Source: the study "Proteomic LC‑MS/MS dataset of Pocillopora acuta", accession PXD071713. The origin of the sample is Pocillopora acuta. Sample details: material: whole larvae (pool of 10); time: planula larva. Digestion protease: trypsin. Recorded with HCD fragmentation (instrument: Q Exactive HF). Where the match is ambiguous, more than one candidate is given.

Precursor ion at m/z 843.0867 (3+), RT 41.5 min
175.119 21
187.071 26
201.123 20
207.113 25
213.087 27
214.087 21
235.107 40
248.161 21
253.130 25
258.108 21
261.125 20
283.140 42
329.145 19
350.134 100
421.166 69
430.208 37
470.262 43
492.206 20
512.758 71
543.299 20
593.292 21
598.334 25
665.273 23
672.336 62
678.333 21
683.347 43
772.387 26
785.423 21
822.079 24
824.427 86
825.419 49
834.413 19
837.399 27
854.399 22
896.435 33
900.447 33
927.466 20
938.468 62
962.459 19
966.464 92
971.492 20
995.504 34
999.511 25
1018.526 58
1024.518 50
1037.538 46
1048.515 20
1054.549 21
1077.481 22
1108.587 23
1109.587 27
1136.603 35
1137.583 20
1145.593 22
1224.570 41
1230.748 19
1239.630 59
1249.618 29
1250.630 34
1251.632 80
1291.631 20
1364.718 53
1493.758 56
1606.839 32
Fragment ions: y6 at 598.33; y8 +PE at 824.43; y9 +N at 938.47; y10 +V at 1037.54; y11 +V at 1136.60; y12 +D at 1251.63; y13 +I at 1364.72; y14 +E at 1493.76; y15 +L at 1606.84; y19++ at 1018.53; b2 +DA at 187.07; b3 +Y at 350.13; b5 +AA at 492.21; int(PAN) at 283.14; int(PANF) at 430.21; int(PANFLE) at 672.34
Matches:
  DAYAAPANFLEIDVVNPETHGVGK, probability 0.99
Formula: C113H171N29O37
Calculated mass: 2526.2391 Da
Matched intensity: 36%
Cleavages seen: 12 of 23
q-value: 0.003
Observed mass: 2526.238 Da
Specificity: one end was not made by the enzyme
Order not shown by the fragments: D1-A2, P6-F9, P17-E18, T19-K24